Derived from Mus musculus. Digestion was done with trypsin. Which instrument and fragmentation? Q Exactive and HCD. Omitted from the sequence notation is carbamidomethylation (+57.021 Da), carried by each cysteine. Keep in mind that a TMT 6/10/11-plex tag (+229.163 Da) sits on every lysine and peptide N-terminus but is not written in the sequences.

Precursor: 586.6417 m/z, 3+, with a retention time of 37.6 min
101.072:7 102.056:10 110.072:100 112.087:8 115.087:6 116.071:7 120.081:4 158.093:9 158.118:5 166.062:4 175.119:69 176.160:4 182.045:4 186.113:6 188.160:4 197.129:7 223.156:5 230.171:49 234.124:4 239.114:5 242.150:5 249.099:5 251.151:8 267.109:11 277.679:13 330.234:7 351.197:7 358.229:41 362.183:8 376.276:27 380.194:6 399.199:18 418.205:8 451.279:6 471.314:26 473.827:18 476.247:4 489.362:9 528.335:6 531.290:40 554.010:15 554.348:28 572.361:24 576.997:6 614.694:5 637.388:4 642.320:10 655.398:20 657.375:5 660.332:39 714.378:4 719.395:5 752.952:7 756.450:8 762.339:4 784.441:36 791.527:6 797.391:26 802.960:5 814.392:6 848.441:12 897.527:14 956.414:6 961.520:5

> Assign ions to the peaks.
imm(H)	110.072
y1	175.119
intact tag	230.171
b1	358.229
y4	531.290
y5	660.332
b5-CH4SO	784.441
b3-H2O	554.348
y6	797.391
b2	471.314
b3	572.361
b4-CH4SO	655.398
y6^2	399.199
b6-CH4SO	897.527
b5	848.441
internal HE	267.109
y5-H2O	642.320
imm(E)	102.056
y1-NH3	158.093
imm(R-NH3)	112.087
y3	418.205
internal ELH-H2O	362.183
internal LH	251.151
a1	330.234
imm(Q)	101.072
internal ELH	380.194
internal HE-CO	239.114
b4	719.395
internal HE-H2O	249.099
internal LQ	242.150
b6	961.520
internal LH-CO	223.156

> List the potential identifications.
1. QLTM[+15.9949]ELHELQDR	0.99

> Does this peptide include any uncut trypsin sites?
No, none.

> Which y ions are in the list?
y1, y3, y4, y5 and y6.

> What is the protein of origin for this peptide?
Trafficking protein, kinesin binding 2 (Trak2, Q6P9N8), residues 321 to 332.